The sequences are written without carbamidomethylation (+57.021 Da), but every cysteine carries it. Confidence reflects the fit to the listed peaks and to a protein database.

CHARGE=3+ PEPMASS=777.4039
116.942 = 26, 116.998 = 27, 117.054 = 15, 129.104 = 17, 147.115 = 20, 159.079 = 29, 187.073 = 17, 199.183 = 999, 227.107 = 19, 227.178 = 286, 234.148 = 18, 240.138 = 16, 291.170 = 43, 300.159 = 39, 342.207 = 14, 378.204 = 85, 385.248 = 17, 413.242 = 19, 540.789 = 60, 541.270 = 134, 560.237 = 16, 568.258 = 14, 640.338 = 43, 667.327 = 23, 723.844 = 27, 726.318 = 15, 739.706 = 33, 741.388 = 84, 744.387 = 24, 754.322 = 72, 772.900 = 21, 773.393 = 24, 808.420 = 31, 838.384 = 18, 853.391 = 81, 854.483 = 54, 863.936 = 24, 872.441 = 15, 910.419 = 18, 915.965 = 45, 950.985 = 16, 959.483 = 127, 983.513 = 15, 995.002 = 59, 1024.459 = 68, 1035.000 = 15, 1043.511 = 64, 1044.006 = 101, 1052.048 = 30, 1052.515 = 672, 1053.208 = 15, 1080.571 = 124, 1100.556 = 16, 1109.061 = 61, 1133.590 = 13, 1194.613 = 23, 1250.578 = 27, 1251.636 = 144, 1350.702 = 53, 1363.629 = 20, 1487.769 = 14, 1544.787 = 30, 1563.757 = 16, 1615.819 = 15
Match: IIN(deam)ASSQAGHVGNPELTVYSGSK (almost certain, 99%)
Elemental formula: C100H160N28O36; Explained intensity: 84%; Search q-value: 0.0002; Residues the ladder does not order: E15-L16
Annotated peaks: y1-H2O = 129.104, y1 = 147.115, internal AS = 159.079, internal N(deam)A = 187.073, a2 = 199.183, internal PE = 227.107, b2 = 227.178, y2 = 234.148, y3 = 291.170, internal IN(deam)A = 300.159, b3 = 342.207, y4 = 378.204, a4 = 385.248, b4 = 413.242, y10++ = 540.789, y5 = 541.270, y6 = 640.338, y22+++ = 739.706, y7 = 741.388, y14++ = 744.387, y15++ = 772.900, y16++ = 808.420, y17-NH3++ = 863.936, y17++ = 872.441, y18++ = 915.965, y19++ = 959.483, y9 = 983.513, y20++ = 995.002, y21-H2O++ = 1043.511, y21-NH3++ = 1044.006, y21++ = 1052.515, y10 = 1080.571, y22++ = 1109.061, y11 = 1194.613, y12 = 1251.636, y13 = 1350.702, y14 = 1487.769, y15 = 1544.787, y16 = 1615.819

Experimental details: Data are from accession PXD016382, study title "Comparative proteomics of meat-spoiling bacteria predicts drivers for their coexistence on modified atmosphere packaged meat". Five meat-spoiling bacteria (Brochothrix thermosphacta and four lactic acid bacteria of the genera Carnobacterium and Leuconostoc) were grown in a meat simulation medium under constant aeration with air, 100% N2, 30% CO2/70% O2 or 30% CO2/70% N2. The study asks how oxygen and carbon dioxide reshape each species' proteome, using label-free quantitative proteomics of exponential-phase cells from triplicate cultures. The sample: material: bacterial cells; medium: meat simulation medium; time: exponential growth phase. The proteins were cleaved with trypsin. Measured on Q Exactive HF-X (HCD).